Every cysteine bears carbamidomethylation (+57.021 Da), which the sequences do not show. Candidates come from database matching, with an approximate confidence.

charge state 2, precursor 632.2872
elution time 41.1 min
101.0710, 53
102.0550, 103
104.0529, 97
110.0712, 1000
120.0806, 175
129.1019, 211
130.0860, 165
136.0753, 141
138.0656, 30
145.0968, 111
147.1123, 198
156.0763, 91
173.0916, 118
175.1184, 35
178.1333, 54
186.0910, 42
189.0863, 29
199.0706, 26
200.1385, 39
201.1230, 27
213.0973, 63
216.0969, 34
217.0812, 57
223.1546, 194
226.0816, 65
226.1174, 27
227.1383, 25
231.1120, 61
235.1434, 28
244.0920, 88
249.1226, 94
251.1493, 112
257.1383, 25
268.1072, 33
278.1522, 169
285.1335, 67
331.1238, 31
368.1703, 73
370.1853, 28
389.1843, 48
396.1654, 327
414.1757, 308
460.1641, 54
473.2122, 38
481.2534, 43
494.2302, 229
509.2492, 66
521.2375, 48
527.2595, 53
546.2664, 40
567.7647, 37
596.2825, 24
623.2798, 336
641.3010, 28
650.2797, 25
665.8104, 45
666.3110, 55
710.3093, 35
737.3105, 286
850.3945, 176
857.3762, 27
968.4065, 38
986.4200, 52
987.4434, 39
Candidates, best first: {"EFHISENEMK": 0.99}
Modified residues: none | Formula: C54H82N14O19S | Calculated monoisotopic mass: 1262.5601 Da | Mass error: -0.2 ppm | Share of listed intensity explained: 79% | Bond coverage: 9 of 9 | Order not shown by the fragments: none
Interpreted peaks: 110.0712: imm(H); 623.2798: parent-H2O++; 396.1654: b3-H2O; 414.1757: b3; 737.3105: y6; 494.2302: y8++; 129.1019: y1-H2O; 147.1123: y1; 223.1546: int HI-CO; 850.3945: y7; 120.0806: imm(F); 278.1522: y2; 130.0860: y1-NH3; 251.1493: int HI; 102.0550: a1; 104.0529: imm(M); 249.1226: a2; 244.0920: int EN; 285.1335: int FH; 509.2492: b4-H2O; 226.0816: int EN-H2O; 217.0812: int SE; 460.1641: int SENE; 527.2595: b4; 986.4200: b8; 521.2375: y4; 389.1843: y3-H2O; 968.4065: b8-H2O; 567.7647: y9++; 216.0969: int EN-CO; 331.1238: int SEN; 189.0863: int SE-CO; 857.3762: b7; 201.1230: int IS; 199.0706: int SE-H2O; 257.1383: int FH-CO; 650.2797: y5; 596.2825: b5-H2O

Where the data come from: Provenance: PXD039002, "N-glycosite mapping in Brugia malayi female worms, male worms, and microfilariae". Sample origin: Brugia malayi. Sample details: material: microfilariae; time: microfilariae; treatment: PNGase F deglycosylation in 18O water; extract: total tryptic peptides (no enrichment). Proteins were subjected to digestion with trypsin. Spectra were acquired by HCD fragmentation; the instrument was Q Exactive.